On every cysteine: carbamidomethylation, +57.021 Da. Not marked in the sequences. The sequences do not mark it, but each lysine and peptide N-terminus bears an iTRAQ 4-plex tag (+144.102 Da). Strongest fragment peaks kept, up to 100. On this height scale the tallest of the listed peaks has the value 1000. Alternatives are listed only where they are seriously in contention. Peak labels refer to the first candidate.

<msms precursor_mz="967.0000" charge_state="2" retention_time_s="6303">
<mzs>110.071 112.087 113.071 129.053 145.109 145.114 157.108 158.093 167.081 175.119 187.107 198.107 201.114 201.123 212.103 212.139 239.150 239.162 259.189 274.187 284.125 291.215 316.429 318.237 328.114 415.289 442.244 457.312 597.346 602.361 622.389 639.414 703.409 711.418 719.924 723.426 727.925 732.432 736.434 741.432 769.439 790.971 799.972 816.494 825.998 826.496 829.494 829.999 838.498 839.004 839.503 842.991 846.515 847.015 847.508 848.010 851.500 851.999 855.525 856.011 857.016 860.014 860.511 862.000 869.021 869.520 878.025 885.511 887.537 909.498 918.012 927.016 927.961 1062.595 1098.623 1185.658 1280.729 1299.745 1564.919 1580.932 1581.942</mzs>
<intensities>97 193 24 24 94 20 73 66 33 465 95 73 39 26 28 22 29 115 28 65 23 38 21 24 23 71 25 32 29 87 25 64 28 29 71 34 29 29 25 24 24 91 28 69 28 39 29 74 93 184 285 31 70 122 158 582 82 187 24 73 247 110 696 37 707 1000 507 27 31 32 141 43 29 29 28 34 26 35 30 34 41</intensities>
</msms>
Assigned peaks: 175.119 y1, 274.187 y2, 602.361 y6, 703.409 y7, 816.494 y8, 457.312 b2, 157.108 y1-H2O, 158.093 y1-NH3, 885.511 y9-H3PO4, 1098.623 y11-H3PO4, 639.414 b4-H3PO4, 918.012 parent-H3PO4²⁺, 112.087 R-NH3 immonium, 145.109 tag ion
Sequence: RRLS(ph)NVS(ph)LTGLGTVR, fairly high, 90%
PTMs: phosphorylation on S4 and phosphorylation on S7; Chemical formula: C72[13C]3H139N26[15N]O28P2; Calculated mass: 1931.9829 Da; Error: +1.3 ppm; Explained intensity: 17%; Bonds covered: 6 of 14; Species: Mus musculus; Observed mass: 1931.985 Da; Order not shown by the fragments: R1-R2, L3-S7, G10-T13

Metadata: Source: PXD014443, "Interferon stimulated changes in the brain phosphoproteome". Organism(s): Mus musculus. Sample details: material: primary astrocytes; extract: singly phosphorylated peptides; fraction: 2. Protease: trypsin. Measured on Q Exactive.